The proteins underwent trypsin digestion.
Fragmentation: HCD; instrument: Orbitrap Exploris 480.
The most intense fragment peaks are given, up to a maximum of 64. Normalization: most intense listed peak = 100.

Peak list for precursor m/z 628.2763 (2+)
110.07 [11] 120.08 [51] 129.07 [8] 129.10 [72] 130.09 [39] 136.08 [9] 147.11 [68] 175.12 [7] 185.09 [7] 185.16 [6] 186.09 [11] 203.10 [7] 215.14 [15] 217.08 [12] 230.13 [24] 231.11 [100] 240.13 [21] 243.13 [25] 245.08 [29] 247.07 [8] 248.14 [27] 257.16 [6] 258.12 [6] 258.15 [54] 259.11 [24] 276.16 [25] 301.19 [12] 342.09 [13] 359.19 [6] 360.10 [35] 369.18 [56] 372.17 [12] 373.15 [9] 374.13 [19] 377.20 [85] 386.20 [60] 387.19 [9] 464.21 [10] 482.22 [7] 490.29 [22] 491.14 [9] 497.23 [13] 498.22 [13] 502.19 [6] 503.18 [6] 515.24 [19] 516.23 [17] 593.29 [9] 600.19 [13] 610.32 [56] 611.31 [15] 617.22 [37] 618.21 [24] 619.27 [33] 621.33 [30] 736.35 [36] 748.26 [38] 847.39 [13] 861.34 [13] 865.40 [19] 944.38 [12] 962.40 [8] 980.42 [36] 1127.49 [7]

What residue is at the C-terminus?
The residue is lysine (K).

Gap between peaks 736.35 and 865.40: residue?
The gap is 129.05, which matches glutamate (E), residue mass 129.04.

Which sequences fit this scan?
  QFDEDMITEK (high)

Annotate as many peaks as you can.
ion	m/z
imm(F)	120.08
y1-H2O	129.10
y1-NH3	130.09
y1	147.11
IT internal	215.14
DE-CO internal	217.08
DE internal	245.08
DM internal	247.07
a2	248.14
y2-H2O	258.15
b2-NH3	259.11
y2	276.16
DED-H2O internal	342.09
y3-H2O	359.19
DED internal	360.10
b3-H2O	373.15
b3-NH3	374.13
y3	377.20
y4	490.29
DEDM internal	491.14
b4-H2O	502.19
b4-NH3	503.18
b5-H2O	617.22
b5-NH3	618.21
precursor-H2O++	619.27
y5	621.33
y6	736.35
b6-H2O	748.26
y7-H2O	847.39
b7-H2O	861.34
y7	865.40
b8-H2O	962.40
y9	1127.49

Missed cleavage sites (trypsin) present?
Missed cleavages: none.

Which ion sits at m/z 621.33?
The peak at m/z 621.33 is assigned to y5, which represents the last 5 residues (MITEK), charge 1+.